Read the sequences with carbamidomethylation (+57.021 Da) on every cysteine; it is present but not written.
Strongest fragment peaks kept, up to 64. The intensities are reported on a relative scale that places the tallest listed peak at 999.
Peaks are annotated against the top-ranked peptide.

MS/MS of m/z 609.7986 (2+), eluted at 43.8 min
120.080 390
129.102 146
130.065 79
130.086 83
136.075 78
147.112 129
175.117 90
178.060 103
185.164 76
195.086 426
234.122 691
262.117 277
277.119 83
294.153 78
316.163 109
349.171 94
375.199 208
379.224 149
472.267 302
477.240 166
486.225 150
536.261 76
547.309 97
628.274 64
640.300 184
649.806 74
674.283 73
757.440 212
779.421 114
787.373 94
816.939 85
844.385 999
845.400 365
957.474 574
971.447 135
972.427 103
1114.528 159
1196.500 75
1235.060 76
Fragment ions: 175.12 y1 +R, 477.24 y4 +SSQ, 640.30 y5 +Y, 787.37 y6 +F, 844.39 y7 +G, 957.47 y8 +L, 262.12 b2 +NF, 375.20 b3 +L, 234.12 a2, 120.08 imm F, 136.08 imm Y
Best candidate: NFLGFYSSQR (prob. 99%)
PTMs: none
Precursor error: -0.2 ppm
Share of listed intensity explained: 50%
Protein match: CDK5RAP3 protein homolog (cdkr-3, Q9U2Y2)

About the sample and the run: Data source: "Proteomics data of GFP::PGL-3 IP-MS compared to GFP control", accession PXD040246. organism=Caenorhabditis elegans. Experimental condition: material: embryos; treatment: heat stress (26 °C); extract: GFP-Trap immunoprecipitation. The proteins were cleaved with trypsin. Fragmentation by HCD; spectra measured on Orbitrap Exploris 480.